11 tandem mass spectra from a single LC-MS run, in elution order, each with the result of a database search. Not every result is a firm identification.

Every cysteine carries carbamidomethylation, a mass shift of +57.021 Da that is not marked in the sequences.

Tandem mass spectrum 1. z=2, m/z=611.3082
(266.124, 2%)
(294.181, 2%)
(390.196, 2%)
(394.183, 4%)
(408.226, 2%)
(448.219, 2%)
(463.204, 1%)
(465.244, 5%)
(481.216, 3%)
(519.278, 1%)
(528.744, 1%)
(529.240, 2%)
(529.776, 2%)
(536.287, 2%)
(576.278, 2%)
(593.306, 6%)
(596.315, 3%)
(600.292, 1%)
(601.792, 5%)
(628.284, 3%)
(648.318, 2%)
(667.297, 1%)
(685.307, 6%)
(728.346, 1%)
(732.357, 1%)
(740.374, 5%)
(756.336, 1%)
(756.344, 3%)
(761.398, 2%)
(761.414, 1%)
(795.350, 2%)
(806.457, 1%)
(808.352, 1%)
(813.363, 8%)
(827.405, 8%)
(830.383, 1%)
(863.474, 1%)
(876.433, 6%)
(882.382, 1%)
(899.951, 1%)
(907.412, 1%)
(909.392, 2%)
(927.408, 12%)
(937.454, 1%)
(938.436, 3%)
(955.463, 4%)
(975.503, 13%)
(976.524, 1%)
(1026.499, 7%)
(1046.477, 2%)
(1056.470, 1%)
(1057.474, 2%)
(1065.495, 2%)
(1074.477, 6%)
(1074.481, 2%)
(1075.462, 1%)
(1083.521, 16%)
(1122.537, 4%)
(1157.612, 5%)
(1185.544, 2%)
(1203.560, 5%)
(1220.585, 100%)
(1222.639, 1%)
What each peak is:
519.28,y4
648.32,y5 +E
876.43,y7 +DL
975.50,y8 +V
1122.54,y9 +M[Oxidation]
Rank 1: VM[Oxidation]VDLEDEKK
How sure: 90%
Elemental formula: C51H88N12O20S
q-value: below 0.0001
Residues whose order the peaks leave open: D4-L5, D7-K10
Another precursor seems to contribute: HGAQSFGAGNFK/2 at m/z 610.80, with b3 266.12, y2 294.18, b4 394.18, y3 408.23, y4 465.24, b5 481.22, y5 536.29, y6 593.31, b6 628.28, b7 685.31, y7 740.37, b8 756.34, b9 813.36, y8 827.41, b10 927.41, y9 955.46, y10 1026.50, b11 1074.48, y11 1083.52

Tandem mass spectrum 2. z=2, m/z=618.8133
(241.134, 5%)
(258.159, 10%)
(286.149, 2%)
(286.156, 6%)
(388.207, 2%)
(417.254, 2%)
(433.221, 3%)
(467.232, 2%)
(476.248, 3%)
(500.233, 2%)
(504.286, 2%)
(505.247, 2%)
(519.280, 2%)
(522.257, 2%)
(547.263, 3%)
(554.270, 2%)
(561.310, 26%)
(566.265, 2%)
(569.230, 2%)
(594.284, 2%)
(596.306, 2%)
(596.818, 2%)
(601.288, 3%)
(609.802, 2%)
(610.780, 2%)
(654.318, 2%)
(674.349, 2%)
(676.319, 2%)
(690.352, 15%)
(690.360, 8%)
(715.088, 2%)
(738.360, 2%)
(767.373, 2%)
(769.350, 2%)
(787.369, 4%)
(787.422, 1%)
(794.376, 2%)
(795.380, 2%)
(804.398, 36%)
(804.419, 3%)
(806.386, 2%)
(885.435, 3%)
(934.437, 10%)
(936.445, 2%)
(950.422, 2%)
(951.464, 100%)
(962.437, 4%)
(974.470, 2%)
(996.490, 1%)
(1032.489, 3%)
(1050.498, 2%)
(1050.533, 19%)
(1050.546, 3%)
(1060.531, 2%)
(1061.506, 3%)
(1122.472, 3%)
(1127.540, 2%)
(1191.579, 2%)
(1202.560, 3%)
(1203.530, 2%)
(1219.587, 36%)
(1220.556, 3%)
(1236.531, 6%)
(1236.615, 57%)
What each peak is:
417.25,y4
504.29,y5 +S
561.31,y6 +G
690.35,y7 +E
804.40,y8 +N
951.46,y9 +F
1050.53,y10 +V
286.16,b2 +WV
433.22,b3 +F
547.26,b4 +N
676.32,b5 +E
787.37,y8-17
934.44,y9-17
467.23,y9-18^2
258.16,a2
609.80,p-18^2
1236.62,p
Rank 1: WVFNEGSGGKR
How sure: 99%
Elemental formula: C55H81N17O16
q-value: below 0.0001
Residues whose order the peaks leave open: G8-R11

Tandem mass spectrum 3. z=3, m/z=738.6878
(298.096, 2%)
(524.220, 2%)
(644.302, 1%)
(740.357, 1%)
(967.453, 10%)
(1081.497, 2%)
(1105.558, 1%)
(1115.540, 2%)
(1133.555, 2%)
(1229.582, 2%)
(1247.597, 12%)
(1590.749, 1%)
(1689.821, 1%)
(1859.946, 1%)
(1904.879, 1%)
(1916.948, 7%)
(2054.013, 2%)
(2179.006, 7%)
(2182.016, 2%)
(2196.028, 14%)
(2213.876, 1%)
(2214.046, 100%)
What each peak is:
644.30,y5
967.45,y8 +PPE
1081.50,y9 +N
1590.75,y14
1689.82,y15 +V
1859.95,y17 +GI
1916.95,y18 +G
2054.01,y19 +H
298.10,b2 +CH
1133.56,b11
1247.60,b12 +N
1904.88,b18
1115.54,b11-18
1229.58,b12-18
1105.56,a11
2214.05,p
Rank 1: CHGGIVLTASHNPPEYNGYK
How sure: 90%
Elemental formula: C97H144N28O30S
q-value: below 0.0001
Residues whose order the peaks leave open: G4-I5, L7-H11, P13-E15, Y16-G18, Y19-K20

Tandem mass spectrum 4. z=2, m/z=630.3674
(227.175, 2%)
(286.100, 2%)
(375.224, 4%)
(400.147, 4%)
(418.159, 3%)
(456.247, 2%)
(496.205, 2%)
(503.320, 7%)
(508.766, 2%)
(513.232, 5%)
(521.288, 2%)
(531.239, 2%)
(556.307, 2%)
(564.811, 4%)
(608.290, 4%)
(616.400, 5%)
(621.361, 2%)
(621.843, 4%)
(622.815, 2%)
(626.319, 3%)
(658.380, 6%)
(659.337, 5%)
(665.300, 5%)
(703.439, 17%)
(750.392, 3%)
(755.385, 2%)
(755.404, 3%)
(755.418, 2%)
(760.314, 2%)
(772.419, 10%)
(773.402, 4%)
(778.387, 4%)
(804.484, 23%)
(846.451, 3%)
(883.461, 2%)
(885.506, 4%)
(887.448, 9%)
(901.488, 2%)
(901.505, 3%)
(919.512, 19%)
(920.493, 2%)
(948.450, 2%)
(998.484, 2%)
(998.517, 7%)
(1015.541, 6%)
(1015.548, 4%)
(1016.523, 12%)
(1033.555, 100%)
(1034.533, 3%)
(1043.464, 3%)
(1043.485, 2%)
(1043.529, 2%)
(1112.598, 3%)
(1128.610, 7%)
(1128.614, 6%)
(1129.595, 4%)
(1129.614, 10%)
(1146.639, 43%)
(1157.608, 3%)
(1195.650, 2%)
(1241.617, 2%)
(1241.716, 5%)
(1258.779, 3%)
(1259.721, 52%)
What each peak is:
375.22,y3 +LDK
503.32,y4 +K
616.40,y5 +L
703.44,y6 +S
804.48,y7 +T
919.51,y8 +D
1033.56,y9 +N
1146.64,y10 +L
227.18,b2 +IL
456.25,b4 +ND
885.51,b8
901.51,y8-18
1015.54,y9-18
1016.52,y9-17
508.77,y9-17^2
1129.61,y10-17
626.32,b6-18
621.36,p-18^2
1259.72,p
418.16,internal NDTS
Rank 1: ILNDTSLKLDK
How sure: 99%
Elemental formula: C55H98N14O19
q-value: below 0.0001
Residues whose order the peaks leave open: L9-K11

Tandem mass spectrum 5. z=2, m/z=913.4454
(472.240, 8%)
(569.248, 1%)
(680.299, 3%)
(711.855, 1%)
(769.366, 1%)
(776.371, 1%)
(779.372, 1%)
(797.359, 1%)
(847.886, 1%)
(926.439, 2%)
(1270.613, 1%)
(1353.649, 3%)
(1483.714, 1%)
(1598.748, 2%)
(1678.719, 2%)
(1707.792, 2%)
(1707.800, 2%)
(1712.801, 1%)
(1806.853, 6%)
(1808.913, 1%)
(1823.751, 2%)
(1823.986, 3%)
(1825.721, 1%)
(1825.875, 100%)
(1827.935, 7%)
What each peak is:
680.30,y5
779.37,y6 +V
926.44,y7 +F
1270.61,y10 +ESK
1598.75,y13 +NVD
1712.80,y14 +N
847.89,y14-18^2
1825.88,p
Rank 1: LNNVDESKFVFDDQR
How sure: 90%
Elemental formula: C79H120N22O28
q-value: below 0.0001
Residues whose order the peaks leave open: N3-D5, E6-K8, F11-R15

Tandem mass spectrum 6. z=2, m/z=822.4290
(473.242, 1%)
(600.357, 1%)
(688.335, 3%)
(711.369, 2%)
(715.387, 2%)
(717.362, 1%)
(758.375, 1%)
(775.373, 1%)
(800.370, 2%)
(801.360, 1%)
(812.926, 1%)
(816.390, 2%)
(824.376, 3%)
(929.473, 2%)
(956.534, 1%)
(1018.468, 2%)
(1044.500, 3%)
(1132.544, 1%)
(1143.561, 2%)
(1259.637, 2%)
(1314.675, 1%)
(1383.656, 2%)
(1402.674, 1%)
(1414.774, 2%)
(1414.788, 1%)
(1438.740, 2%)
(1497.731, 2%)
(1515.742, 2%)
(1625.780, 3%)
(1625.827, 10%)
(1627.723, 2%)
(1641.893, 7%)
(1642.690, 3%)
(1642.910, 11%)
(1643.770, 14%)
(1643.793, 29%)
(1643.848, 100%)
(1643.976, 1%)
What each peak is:
473.24,y3 +YYK
688.34,y5 +SQ
816.39,y6 +Q
929.47,y7 +L
1044.50,y8 +D
1143.56,y9 +V
1402.67,y11 +QM
1515.74,y12 +I
758.38,y12^2
600.36,b5
715.39,b6 +D
956.53,b8 +LQ
1497.73,b12
1643.85,p
Rank 1: KIQMVDLQSQYYK
How sure: 90%
Elemental formula: C74H118N18O22S
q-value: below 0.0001
Residues whose order the peaks leave open: Q3-M4, S9-Q10

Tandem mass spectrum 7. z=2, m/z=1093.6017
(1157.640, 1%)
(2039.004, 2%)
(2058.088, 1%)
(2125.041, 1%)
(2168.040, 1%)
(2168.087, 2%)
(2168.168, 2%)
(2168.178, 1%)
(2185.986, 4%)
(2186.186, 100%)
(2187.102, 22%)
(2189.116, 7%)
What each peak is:
1157.64,y11
2186.19,p
Rank 1: GSLKESQWIGLAQEGDKIVK
How sure: 60%

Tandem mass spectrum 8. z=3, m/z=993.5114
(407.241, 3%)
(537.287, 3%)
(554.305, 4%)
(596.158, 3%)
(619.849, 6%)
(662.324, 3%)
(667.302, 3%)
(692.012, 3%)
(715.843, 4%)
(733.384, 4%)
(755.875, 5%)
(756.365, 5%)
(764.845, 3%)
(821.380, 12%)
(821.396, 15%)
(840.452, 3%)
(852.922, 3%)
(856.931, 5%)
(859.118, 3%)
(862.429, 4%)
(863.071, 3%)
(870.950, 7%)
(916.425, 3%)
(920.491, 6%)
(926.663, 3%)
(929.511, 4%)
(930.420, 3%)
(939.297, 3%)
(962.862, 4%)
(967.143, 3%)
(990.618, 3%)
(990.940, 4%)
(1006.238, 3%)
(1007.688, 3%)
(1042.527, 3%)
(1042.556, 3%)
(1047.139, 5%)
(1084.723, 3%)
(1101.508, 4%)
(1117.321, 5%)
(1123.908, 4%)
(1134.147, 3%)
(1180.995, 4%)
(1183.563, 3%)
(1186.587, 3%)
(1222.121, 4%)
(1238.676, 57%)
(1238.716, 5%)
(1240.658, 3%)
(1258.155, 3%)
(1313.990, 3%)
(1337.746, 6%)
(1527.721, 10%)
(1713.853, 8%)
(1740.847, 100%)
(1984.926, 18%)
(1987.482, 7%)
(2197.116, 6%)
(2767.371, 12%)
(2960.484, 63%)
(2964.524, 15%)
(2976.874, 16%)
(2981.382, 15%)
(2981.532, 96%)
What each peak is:
1042.56,y9
1238.68,y11 +PV
619.85,y11^2
1337.75,y12 +V
1258.16,y23^2
407.24,b4
1183.56,b11
1527.72,b15
821.40,b16^2 +N
1740.85,b17 +V
1042.53,b20^2 +PVF
2197.12,b21 +L
662.32,b13-18^2
Rank 1: VIHGGQHHESTTGSVNVPVFLTSTFAQK
How sure: 90%
Elemental formula: C132H204N38O41
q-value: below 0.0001
Residues whose order the peaks leave open: V1-G4, Q6-T11, T12-V15, P18-V19, T22-K28

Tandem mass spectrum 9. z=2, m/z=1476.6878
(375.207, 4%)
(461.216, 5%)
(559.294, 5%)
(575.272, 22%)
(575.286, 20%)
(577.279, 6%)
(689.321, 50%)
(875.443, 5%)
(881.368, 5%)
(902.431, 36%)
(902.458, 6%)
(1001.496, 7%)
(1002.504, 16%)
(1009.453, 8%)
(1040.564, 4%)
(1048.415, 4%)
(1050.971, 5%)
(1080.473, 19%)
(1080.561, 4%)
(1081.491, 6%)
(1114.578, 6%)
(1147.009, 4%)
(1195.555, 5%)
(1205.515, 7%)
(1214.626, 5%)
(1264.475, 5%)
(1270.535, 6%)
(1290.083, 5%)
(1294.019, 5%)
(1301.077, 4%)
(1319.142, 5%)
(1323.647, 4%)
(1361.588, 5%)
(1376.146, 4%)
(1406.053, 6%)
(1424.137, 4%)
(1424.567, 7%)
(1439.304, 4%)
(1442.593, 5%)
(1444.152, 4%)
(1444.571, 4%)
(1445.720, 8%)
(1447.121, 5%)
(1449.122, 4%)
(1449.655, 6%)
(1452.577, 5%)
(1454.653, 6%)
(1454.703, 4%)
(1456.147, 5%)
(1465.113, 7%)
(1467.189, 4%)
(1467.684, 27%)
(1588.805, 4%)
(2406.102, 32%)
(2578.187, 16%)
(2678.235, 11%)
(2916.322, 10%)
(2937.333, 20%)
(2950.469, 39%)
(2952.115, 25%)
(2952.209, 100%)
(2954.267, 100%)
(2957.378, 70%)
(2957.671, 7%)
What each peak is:
575.27,y5
689.32,y6 +N
902.43,y8 +NV
1001.50,y9 +V
1114.58,y10 +I
2406.10,y23
2578.19,y25 +GD
375.21,b4
881.37,b9
1009.45,b10 +Q
1080.47,b11 +A
1467.68,p-18^2
Rank 1: GFAVGDNGYQAPSEDGSSVIVNVNPTSDR
How sure: 90%
Elemental formula: C124H190N36O48
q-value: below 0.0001
Residues whose order the peaks leave open: G1-V4, G5-D6, N7-Y9, P12-V19, N22-V23, P25-R29

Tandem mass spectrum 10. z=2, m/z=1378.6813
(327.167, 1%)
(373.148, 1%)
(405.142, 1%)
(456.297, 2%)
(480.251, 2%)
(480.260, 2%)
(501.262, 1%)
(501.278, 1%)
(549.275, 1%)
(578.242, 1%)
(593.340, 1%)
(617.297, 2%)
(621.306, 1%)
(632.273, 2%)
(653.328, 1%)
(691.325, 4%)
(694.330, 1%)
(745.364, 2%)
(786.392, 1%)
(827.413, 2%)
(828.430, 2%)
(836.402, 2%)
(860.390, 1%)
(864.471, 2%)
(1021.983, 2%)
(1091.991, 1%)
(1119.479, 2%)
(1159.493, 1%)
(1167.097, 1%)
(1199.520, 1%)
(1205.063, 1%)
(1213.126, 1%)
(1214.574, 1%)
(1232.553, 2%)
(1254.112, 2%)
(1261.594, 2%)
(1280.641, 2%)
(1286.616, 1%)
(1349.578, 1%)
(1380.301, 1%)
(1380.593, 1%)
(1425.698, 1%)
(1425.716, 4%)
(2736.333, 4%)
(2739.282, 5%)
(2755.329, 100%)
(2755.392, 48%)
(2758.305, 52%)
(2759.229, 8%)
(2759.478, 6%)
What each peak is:
480.26,y4
593.34,y5 +I
1425.72,y15
405.14,b3 +M[Oxidation]EQ
632.27,b5 +NI
745.36,b6 +L
860.39,b7 +D
1119.48,b9 +CV
1232.55,b10 +I
1214.57,b10-18
Rank 1: M[Oxidation]EQNILDCVIVGSGPSGFTAAIYAAR
How sure: 90%
Elemental formula: C119H190N32O39S2
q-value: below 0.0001
Residues whose order the peaks leave open: M1-Q3, N4-I5, C8-V9, G12-A21, Y23-R26

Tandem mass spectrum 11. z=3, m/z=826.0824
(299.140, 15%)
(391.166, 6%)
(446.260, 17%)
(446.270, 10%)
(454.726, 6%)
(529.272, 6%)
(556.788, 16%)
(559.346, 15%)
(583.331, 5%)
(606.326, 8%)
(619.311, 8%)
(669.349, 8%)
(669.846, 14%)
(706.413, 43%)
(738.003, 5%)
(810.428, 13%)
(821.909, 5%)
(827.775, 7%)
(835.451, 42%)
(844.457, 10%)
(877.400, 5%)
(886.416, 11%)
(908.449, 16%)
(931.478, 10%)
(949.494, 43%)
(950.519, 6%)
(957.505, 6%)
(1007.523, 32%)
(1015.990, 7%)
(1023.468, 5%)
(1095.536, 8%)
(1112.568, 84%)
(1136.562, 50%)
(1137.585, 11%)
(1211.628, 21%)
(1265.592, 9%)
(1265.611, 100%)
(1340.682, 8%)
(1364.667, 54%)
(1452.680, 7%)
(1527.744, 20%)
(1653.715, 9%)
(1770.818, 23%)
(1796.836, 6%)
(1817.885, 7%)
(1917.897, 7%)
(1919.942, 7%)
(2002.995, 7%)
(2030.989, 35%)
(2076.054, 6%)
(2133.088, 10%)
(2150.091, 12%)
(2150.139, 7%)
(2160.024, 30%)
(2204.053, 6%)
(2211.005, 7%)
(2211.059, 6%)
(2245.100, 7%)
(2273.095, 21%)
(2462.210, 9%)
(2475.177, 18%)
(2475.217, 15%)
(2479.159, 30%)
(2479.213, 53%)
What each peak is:
446.26,y4
559.35,y5 +L
706.41,y6 +F
835.45,y7 +E
949.49,y8 +N
1112.57,y9 +Y
556.79,y9^2
1211.63,y10 +V
606.33,y10^2
1340.68,y11 +E
2150.09,y19
908.45,b8
454.73,b8^2
1007.52,b9 +V
1136.56,b10 +E
1265.61,b11 +E
1364.67,b12 +V
1527.74,b13 +Y
1770.82,b15 +NE
1917.90,b16 +F
2030.99,b17 +L
1015.99,b17^2
2160.02,b18 +E
2273.10,b19 +I
931.48,y8-18
1095.54,y9-17
1452.68,y12-17
2076.05,y18-17
2133.09,y19-17
877.40,b15-17^2
299.14,a2
2245.10,a19
Rank 1: YYGKPALDVEEVYNEFLEIGK
How sure: 99%
Elemental formula: C116H170N24O36
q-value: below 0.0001
Residues whose order the peaks leave open: G3-D8, G20-K21

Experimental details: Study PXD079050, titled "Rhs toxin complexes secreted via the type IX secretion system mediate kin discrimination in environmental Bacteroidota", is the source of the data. The analysed material came from Chryseobacterium nematophagum. The study asks how Rhs toxin complexes (RtnA, RtnB, RtnC) of Chryseobacterium nematophagum are secreted and whether secretion depends on the type IX secretion system. Culture supernatant proteins (secretomes) from wild type and a T9SS mutant were compared by label-free proteomics, three replicates each. Proteins were subjected to digestion with trypsin. The measurements were made on timsTOF HT.